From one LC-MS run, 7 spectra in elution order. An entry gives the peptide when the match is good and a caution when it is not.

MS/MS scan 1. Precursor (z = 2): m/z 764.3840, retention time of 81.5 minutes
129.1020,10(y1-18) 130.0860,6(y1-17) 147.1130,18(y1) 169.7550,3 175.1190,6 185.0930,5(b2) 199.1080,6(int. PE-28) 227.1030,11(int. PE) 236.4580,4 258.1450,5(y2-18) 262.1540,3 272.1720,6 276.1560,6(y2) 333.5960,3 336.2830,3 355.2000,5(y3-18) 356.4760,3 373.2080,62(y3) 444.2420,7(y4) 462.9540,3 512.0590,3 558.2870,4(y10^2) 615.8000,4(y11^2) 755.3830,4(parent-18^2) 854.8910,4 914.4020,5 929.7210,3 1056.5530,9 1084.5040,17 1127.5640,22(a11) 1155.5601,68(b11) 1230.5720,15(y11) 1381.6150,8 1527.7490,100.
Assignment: [+42.0106]-AAIDTERDGLAPEK
Match confidence: 0.95
Modifications: acetylation on the N-terminus
Chemical formula: C64H106N18O25
Bond coverage: 7 of 13
From protein: RCG21720, isoform CRA_b (rCG_21720, A6J132)
Organism: Rattus norvegicus
Measured neutral mass: 1526.753 Da
Order not shown by the fragments: A1-A2, T5-L10

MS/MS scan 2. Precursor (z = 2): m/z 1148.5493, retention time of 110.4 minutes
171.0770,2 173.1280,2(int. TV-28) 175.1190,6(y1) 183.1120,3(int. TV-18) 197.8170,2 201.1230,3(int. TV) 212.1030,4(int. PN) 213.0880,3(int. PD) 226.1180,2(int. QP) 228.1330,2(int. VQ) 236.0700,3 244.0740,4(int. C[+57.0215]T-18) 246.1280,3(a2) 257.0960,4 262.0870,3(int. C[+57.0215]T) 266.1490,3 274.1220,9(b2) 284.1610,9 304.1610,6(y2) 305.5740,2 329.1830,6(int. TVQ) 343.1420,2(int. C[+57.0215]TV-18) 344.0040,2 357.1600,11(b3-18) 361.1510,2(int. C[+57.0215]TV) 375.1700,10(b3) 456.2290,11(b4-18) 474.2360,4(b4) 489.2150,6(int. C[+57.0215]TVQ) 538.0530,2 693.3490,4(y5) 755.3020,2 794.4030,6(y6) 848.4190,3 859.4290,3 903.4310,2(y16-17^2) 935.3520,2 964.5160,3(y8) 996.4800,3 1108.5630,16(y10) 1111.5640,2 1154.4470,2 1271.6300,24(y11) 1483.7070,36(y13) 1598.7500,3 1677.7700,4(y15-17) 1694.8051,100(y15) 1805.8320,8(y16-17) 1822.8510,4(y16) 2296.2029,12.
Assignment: IC[+57.0215]TVQPNPDYGSAVTFLEER
Match confidence: 0.99
Modifications: carbamidomethylation on C2
Chemical formula: C100H154N26O34S
Bond coverage: 12 of 19
Measured neutral mass: 2295.084 Da
Order not shown by the fragments: I1-C2, P6-N7, P8-D9, G11-S12, A13-V14, F16-E18

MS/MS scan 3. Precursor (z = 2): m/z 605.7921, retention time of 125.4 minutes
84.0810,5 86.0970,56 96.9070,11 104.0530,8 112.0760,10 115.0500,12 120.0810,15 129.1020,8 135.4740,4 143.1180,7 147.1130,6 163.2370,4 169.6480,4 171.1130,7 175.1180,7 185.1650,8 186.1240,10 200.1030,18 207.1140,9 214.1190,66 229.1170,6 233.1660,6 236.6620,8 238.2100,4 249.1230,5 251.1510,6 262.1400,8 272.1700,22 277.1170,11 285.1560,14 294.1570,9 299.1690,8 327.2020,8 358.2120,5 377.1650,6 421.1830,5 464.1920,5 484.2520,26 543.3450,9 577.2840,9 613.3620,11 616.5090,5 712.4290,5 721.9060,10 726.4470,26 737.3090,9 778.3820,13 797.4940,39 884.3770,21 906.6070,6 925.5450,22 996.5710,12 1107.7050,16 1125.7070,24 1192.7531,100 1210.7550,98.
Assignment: no peptide assigned
Measured neutral mass: 1209.570 Da

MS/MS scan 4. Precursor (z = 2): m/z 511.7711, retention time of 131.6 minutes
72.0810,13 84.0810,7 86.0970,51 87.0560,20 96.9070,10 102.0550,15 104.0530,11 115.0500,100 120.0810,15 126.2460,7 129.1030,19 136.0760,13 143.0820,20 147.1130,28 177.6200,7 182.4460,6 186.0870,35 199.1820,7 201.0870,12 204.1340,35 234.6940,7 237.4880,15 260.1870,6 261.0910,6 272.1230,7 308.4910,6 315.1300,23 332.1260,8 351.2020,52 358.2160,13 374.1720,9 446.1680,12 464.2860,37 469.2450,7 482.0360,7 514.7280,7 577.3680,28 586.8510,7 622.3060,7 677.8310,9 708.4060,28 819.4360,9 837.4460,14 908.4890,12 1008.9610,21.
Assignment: unassigned
Measured neutral mass: 1021.528 Da

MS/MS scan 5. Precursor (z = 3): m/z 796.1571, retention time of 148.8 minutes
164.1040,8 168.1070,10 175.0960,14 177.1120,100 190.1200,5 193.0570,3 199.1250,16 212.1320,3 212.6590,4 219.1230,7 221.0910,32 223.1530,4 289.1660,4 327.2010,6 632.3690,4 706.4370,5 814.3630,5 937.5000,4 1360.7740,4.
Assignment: none found
Measured neutral mass: 2385.449 Da

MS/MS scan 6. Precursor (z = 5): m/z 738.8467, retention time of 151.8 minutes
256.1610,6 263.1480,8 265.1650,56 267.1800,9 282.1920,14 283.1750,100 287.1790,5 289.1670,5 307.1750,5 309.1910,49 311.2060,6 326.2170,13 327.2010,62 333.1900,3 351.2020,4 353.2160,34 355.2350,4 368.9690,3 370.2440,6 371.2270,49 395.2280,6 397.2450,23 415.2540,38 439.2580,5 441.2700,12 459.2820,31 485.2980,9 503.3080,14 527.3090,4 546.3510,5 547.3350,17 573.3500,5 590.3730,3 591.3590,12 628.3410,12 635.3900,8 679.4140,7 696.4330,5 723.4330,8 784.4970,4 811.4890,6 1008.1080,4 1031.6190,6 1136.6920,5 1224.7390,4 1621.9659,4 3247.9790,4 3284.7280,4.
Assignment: no reliable match
Measured neutral mass: 3689.197 Da

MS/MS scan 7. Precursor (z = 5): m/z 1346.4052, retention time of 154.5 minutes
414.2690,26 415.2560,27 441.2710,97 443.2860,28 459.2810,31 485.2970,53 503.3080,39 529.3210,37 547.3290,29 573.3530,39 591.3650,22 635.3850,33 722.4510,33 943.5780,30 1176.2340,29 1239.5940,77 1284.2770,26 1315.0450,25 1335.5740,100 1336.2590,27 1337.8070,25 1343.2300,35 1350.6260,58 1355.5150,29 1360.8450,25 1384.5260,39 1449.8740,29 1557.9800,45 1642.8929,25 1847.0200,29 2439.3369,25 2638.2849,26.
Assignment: unassigned
Measured neutral mass: 6726.990 Da

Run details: Sample species: Rattus norvegicus. The study tests whether the 2-phenyloxazole compound PHOX15, which inhibits tau aggregation and the tau kinases GSK3β and Cdk5, changes protein levels and phosphorylation in neuronal cells. Neuronally differentiated rat PC12 cells were treated with PHOX15 or DMSO carrier and analysed by label-free proteomics and TiO2-enriched phosphoproteomics. NGF-differentiated PC12 cells were lysed in 8 M urea, reduced, alkylated and digested with trypsin/Lys-C; phosphopeptides were enriched with TiO2. Nano-LC on a PepMap C18 column, 180 min gradient, Q Exactive, label-free quantification. Protease: trypsin. Which instrument? Q Exactive.